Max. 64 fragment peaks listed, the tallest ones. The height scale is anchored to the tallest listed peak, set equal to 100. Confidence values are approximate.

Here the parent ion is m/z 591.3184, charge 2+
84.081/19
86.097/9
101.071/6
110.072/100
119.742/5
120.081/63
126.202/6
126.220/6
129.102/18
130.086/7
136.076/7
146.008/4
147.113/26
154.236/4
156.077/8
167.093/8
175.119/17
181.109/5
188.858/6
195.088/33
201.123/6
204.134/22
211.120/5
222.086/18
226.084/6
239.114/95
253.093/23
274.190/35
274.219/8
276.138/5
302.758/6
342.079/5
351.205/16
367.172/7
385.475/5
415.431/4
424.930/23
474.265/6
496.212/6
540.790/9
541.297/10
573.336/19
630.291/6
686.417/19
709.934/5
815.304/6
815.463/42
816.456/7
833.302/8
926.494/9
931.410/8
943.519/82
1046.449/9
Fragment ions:
175.119,y1 +R
274.190,y2 +V
474.265,y4 +AE
573.336,y5 +V
686.417,y6 +I
815.463,y7 +E
943.519,y8 +Q
540.790,y9++ +H
239.114,b2 +TH
367.172,b3 +Q
496.212,b4 +E
926.494,y8-NH3
211.120,a2
86.097,immonium L/I
101.071,immonium Q
110.072,immonium H
First choice: THQEIVAEVR - 0.99
Mods: none | Calculated monoisotopic mass: 1180.6200 Da | Precursor error: +1.9 ppm | Bond coverage: 8 of 9 | From protein: IP09348p (Dmel\CG13144, Q9VKU4) | Taxon: Drosophila melanogaster | Observed mass: 1180.622 Da

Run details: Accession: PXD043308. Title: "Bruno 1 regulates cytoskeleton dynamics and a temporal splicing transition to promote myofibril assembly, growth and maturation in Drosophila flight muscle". The sample originates from Drosophila melanogaster. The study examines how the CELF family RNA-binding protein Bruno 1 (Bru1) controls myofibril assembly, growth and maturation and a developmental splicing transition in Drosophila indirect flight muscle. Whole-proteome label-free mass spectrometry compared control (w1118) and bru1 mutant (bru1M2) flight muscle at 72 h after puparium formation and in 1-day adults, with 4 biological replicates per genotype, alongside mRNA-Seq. Conditions of this sample: material: flight muscle. The digestion used trypsin. Spectra were acquired by HCD fragmentation; the instrument was Q Exactive HF.